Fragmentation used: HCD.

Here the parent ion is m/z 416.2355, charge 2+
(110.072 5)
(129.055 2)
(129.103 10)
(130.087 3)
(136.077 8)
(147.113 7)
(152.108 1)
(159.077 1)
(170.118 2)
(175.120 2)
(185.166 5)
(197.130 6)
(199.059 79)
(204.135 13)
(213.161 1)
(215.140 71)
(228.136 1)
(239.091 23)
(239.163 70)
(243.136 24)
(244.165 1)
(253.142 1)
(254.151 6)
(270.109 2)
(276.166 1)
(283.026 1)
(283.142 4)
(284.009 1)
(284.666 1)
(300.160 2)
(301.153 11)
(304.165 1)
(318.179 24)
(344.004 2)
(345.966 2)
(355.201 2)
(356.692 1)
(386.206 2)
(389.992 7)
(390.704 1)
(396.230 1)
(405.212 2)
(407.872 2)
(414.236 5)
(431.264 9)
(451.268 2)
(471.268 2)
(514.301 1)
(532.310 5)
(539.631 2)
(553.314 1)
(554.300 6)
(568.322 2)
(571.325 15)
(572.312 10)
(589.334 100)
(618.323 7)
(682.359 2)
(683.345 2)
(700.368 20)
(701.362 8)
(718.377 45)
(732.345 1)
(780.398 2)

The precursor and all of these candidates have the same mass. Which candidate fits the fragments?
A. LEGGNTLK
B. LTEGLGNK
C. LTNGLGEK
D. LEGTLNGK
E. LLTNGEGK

Answer: D, LEGTLNGK.

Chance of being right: 0.99
What each peak is: 147.113 y1, 204.135 y2, 318.179 y3, 431.264 y4, 532.310 y5, 589.334 y6, 718.377 y7, 243.136 b2, 300.160 b3, 129.103 y1-H2O, 130.087 y1-NH3, 301.153 y3-NH3, 414.236 y4-NH3, 514.301 y5-H2O, 571.325 y6-H2O, 572.312 y6-NH3, 700.368 y7-H2O, 215.140 a2, 159.077 internal-GT, 228.136 internal-LN, 386.206 internal-GTLN